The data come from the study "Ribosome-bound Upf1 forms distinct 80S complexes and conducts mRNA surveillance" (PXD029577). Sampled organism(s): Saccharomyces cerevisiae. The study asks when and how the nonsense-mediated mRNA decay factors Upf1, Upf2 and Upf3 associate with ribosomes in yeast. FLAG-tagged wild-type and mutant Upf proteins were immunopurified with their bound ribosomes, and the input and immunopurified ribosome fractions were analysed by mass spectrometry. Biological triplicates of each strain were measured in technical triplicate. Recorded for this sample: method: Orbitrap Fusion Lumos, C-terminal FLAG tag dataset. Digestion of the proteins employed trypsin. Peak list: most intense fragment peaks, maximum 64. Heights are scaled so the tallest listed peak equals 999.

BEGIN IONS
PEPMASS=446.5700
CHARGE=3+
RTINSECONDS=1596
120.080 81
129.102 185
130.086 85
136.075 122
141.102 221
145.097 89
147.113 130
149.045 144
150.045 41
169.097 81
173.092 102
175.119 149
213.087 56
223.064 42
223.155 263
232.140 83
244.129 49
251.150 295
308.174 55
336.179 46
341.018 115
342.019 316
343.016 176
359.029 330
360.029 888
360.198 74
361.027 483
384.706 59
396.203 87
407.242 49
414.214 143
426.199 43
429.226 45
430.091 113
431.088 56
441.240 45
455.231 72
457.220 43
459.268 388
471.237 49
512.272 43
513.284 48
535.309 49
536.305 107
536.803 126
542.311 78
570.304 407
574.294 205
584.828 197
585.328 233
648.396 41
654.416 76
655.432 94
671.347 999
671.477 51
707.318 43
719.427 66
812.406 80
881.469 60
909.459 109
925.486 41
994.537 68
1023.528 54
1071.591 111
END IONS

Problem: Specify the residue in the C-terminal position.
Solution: Arginine (R).

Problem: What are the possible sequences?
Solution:
  HIYVGPPDVNAR (99%)

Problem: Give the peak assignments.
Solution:
* 175.119 = y1 +R
* 360.198 = y3 +NA
* 459.268 = y4 +V
* 574.294 = y5 +D
* 671.347 = y6 +P
* 336.179 = y6^2
* 384.706 = y7^2 +P
* 251.150 = b2 +HI
* 414.214 = b3 +Y
* 513.284 = b4 +V
* 570.304 = b5 +G
* 396.203 = b3-H2O
* 223.155 = a2
* 542.311 = a5
* 426.199 = internal-PDVN
* 136.075 = imm. Y

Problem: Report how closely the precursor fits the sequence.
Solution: The error is -0.5 ppm relative to the theoretical m/z of 446.5702.

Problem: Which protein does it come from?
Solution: ATPase family gene 2 protein (AFG2, P32794), residues 678 to 689.

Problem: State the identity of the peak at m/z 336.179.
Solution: m/z 336.179 represents y6^2, namely the last 6 residues (PDVNAR), charge 2+.